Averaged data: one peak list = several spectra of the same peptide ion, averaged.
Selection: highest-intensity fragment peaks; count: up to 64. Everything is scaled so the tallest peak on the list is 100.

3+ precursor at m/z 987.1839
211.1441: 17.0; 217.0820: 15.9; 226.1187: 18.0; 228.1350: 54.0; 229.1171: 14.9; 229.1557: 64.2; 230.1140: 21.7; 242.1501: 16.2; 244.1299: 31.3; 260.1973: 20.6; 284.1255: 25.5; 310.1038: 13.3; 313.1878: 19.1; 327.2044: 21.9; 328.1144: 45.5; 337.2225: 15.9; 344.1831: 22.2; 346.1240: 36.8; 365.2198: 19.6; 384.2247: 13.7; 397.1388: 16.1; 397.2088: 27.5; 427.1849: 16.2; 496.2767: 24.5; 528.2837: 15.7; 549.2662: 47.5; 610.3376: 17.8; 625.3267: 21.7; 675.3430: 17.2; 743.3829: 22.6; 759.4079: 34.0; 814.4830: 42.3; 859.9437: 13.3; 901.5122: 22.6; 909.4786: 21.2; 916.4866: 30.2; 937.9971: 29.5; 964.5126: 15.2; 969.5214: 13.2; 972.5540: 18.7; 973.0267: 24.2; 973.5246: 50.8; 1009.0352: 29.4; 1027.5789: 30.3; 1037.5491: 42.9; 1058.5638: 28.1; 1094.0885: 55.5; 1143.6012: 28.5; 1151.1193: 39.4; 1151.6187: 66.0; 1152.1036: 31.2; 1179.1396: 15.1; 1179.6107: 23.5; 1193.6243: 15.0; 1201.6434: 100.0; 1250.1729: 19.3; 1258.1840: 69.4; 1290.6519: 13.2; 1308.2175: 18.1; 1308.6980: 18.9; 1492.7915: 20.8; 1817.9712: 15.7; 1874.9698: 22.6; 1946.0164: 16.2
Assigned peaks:
217.08,b2
328.11,b3-H2O
346.12,b3
427.18,b4-H2O
814.48,y8
859.94,y16^2
901.51,y9
916.49,y17^2
964.51,y18-NH3^2
972.55,y10
973.03,y18^2
973.52,y18^2 13C
1037.55,y19^2
1094.09,y20^2
1151.12,y21^2
1151.62,y21^2 13C
1152.10,y21^2 13C2
1201.64,y22^2
1258.18,y23^2
Candidate sequences:
1. ESEVLTNLEILERGFEQASPSAVTLAR (very strong, 99%)
PTMs: none | Formula: C128H211N35O45 | Monoisotopic mass: 2958.5298 Da | Backbone bonds with an ion: 13 of 26 | Residues whose order the peaks leave open: E1-S2, E12-Q17, P20-R27

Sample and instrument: Sample source (organism): Escherichia coli. Peptide fragmentation: HCD.